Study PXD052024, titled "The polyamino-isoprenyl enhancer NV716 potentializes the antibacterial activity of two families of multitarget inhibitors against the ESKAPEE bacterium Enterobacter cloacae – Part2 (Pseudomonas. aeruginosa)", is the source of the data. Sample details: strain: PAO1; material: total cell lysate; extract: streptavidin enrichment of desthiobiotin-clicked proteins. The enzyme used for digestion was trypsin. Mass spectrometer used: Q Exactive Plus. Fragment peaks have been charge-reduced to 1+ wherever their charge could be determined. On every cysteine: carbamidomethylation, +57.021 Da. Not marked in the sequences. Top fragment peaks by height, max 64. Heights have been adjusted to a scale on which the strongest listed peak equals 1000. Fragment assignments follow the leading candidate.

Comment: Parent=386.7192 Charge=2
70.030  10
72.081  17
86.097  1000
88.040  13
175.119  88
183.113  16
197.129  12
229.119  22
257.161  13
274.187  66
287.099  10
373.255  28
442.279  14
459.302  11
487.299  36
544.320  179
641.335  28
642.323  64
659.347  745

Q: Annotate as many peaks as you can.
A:
72.081	immonium V
86.097	immonium L/I
88.040	immonium D
175.119	y1
229.119	b2
257.161	y2-NH3
274.187	y2
287.099	int DGN
373.255	y3
487.299	y4
544.320	y5
641.335	y6-H2O
642.323	y6-NH3
659.347	y6

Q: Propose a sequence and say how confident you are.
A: LDGNVVR [very strong, 99%]

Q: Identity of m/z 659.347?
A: The signal at m/z 659.347 is annotated y6: the last 6 residues (DGNVVR), charge 1+.

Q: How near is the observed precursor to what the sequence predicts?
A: Against the calculated m/z of 386.7192, the error is -0.1 ppm.

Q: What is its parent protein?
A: Very short patch repair protein (A0A2S1FJJ1), residues 89 to 95.